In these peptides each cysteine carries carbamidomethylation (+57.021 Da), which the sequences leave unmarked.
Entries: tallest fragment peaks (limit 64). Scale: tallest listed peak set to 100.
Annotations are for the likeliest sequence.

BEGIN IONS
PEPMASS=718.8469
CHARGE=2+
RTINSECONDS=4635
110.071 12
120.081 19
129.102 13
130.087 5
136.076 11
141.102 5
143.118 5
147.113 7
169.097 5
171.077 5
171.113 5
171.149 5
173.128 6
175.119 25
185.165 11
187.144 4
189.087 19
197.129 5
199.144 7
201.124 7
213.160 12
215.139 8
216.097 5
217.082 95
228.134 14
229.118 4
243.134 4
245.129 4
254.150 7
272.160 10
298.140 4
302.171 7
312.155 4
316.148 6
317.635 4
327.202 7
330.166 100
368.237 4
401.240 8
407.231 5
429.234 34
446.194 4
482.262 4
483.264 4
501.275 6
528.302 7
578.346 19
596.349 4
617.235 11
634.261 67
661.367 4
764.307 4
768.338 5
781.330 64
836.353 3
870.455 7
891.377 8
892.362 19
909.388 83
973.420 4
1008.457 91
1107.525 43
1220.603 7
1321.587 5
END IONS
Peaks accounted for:
m/z 175.12: y(1)
m/z 634.26: y(5)
m/z 781.33: y(6)
m/z 909.39: y(7)
m/z 1008.46: y(8)
m/z 1107.53: y(9)
m/z 1220.60: y(10)
m/z 217.08: b(2)
m/z 330.17: b(3)
m/z 429.23: b(4)
m/z 528.30: b(5)
m/z 617.24: y(5)-17
m/z 764.31: y(6)-17
m/z 891.38: y(7)-18
m/z 892.36: y(7)-17
m/z 446.19: y(7)-18^2
m/z 312.16: b(3)-18
m/z 189.09: a(2)
m/z 302.17: a(3)
m/z 401.24: a(4)
m/z 171.15: int(VV-28)
m/z 185.17: int(IV-28)
m/z 199.14: int(VV)
m/z 213.16: int(IV)
m/z 215.14: int(EI-28)
m/z 228.13: int(VQ)
m/z 243.13: int(EI)
m/z 245.13: int(FP)
m/z 327.20: int(VVQ)
m/z 120.08: imm. F
Best candidate: SEIVVQFPCSDR [firm, 99%]
Calculated mass: 1435.6766 Da
Mass error: +1.9 ppm
Explained intensity: 79%
Backbone bonds with an ion: 7 of 11
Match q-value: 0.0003
From protein: Retinoid isomerohydrolase (RPE65, Q28175)
Protein positions: 223-234
Stretches of unproven order: S1-E2, P8-D11

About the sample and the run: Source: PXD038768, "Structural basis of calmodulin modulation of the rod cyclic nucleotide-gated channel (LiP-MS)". The sample was prepared from Bos taurus. Experimental condition: material: rod outer segment membranes. The peptides result from digestion with trypsin. Which instrument and fragmentation? Orbitrap Exploris 480 and HCD.